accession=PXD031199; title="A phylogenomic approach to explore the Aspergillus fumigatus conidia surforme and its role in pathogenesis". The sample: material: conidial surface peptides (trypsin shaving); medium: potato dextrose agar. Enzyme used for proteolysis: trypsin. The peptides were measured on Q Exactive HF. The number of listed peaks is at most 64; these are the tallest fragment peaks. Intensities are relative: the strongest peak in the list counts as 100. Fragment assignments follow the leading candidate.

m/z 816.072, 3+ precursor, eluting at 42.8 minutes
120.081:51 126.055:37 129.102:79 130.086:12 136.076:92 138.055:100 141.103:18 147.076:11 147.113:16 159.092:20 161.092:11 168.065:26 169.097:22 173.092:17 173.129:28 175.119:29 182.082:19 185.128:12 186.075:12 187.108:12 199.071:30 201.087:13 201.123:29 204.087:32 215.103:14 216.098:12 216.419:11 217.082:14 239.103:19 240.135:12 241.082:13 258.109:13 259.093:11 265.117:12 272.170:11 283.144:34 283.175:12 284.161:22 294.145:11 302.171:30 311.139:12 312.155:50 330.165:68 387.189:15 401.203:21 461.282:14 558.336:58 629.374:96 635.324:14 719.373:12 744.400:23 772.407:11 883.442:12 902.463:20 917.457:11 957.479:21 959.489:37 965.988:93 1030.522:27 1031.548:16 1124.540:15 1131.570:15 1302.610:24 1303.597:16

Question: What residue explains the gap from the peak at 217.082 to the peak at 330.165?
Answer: The two peaks differ by 113.083; this matches leucine or isoleucine (L/I), residue mass 113.084.

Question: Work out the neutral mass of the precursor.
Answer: Mass (neutral) 2445.194 Da, computed as (m/z − 1.00728) × 3.

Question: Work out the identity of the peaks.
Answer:
175.119	y1
461.282	y4
558.336	y5
629.374	y6
744.400	y7
902.463	y9
959.489	y10
1030.522	y11
1131.570	y12
917.457	y18 2+
965.988	y19 2+
217.082	b2
330.165	b3
401.203	b4
957.479	y19-NH3 2+
199.071	b2-H2O
312.155	b3-H2O
302.171	a3
141.103	AP-CO internal
169.097	AP internal
173.092	TA internal
173.129	SL-CO internal
185.128	LA internal
201.123	SL internal
216.098	NT internal
258.109	ADA internal
283.175	PGK internal
387.189	SLAD internal
120.081	imm. F

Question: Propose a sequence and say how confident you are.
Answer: [Acetyl]-SSLADPPSRNTFTAGSADAPGKTR
Probability: 0.99

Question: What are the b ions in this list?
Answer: b2, b3 and b4.

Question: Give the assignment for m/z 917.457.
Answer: The peak at m/z 917.457 is y18 2+: the last 18 residues (PSRNTFTAGSADAPGKTR), charge 2+.